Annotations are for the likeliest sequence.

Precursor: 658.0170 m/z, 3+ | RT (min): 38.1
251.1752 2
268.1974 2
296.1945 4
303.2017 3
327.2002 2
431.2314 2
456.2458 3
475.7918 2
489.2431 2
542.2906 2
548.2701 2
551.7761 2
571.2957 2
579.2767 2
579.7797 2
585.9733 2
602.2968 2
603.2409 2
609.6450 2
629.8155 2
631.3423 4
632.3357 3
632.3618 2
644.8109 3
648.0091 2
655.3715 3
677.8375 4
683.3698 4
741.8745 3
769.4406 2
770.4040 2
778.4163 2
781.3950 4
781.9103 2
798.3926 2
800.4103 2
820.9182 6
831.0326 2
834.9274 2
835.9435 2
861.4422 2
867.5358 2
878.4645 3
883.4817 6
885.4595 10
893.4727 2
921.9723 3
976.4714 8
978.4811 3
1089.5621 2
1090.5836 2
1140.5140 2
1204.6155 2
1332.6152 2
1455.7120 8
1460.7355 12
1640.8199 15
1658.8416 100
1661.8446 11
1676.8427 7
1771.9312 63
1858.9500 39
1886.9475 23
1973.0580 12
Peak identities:
1658.8416,y15
1771.9312,y16
1858.9500,y17
1640.8199,y15-H2O
1460.7355,y13
976.4714,y9
820.9182,y15-H2O²⁺
883.4817,b8
296.1945,b3-H2O
781.3950,y14²⁺
631.3423,y6
683.3698,int. PTKENL
456.2458,int. PTKE
303.2017,y3
778.4163,y7
1089.5621,y10
431.2314,y8²⁺
327.2002,int. PTK
861.4422,y8
769.4406,b7
602.2968,y11²⁺
Call: LSLPTKENLDT(-h2o)FEQAVGK [0.80] or LSLPTKENLD(-h2o)TFEQAVGK [0.05]
The fragments leave the site open.
Species: Caulobacter vibrioides | Observed mass: 1971.029 Da

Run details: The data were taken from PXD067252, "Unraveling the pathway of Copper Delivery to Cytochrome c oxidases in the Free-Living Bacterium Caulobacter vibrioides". Sample source (organism): Caulobacter vibrioides NA1000. Cleavage enzyme: trypsin. MS/MS acquired on timsTOF Pro.